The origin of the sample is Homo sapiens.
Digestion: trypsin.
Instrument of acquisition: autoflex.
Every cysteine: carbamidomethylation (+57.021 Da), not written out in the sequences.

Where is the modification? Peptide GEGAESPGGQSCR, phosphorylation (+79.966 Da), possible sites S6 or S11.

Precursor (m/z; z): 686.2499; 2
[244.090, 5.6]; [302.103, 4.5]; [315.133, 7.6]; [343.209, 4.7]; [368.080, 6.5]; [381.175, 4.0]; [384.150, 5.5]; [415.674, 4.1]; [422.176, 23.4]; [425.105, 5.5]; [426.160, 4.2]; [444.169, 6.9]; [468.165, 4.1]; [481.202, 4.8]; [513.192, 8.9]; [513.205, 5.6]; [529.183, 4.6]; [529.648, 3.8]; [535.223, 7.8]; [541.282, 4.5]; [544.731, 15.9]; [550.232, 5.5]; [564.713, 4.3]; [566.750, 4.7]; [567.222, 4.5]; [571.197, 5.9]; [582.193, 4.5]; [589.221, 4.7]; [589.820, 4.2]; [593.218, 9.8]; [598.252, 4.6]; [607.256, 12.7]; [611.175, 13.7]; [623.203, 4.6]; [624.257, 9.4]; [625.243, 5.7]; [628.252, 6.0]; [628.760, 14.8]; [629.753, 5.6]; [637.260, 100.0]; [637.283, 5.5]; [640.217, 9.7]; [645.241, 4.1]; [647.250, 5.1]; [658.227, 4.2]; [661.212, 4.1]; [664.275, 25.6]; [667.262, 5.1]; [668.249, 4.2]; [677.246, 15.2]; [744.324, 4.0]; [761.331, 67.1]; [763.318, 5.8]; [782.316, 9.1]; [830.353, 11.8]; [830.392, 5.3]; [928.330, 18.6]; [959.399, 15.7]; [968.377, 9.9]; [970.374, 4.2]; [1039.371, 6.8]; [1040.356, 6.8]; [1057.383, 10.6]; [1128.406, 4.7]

y_3 at 422.176, y_6 at 664.275 and y_7 at 761.331 will fit S6 but will not fit S11. Result: site S6, GEGAES(ph)PGGQSCR.

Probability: 99%
Annotation:
| m/z | ion |
|---|---|
| 422.176 | y_3 |
| 550.232 | y_4 |
| 607.256 | y_5 |
| 664.275 | y_6 |
| 761.331 | y_7 |
| 381.175 | y_7++ |
| 928.330 | y_8 |
| 1057.383 | y_9 |
| 529.183 | y_9++ |
| 1128.406 | y_10 |
| 564.713 | y_10++ |
| 593.218 | y_11++ |
| 244.090 | b_3 |
| 315.133 | b_4 |
| 444.169 | b_5 |
| 611.175 | b_6 |
| 647.250 | y_6-NH3 |
| 744.324 | y_7-NH3 |
| 830.353 | y_8-H3PO4 |
| 415.674 | y_8-H3PO4++ |
| 959.399 | y_9-H3PO4 |
| 1039.371 | y_9-H2O |
| 1040.356 | y_9-NH3 |
| 426.160 | b_5-H2O |
| 513.192 | b_6-H3PO4 |
| 667.262 | b_8-H3PO4 |
| 637.260 | prec-H3PO4++ |
| 677.246 | prec-H2O++ |
| 368.080 | internal-AES(ph) |
| 425.105 | internal-GAES(ph) |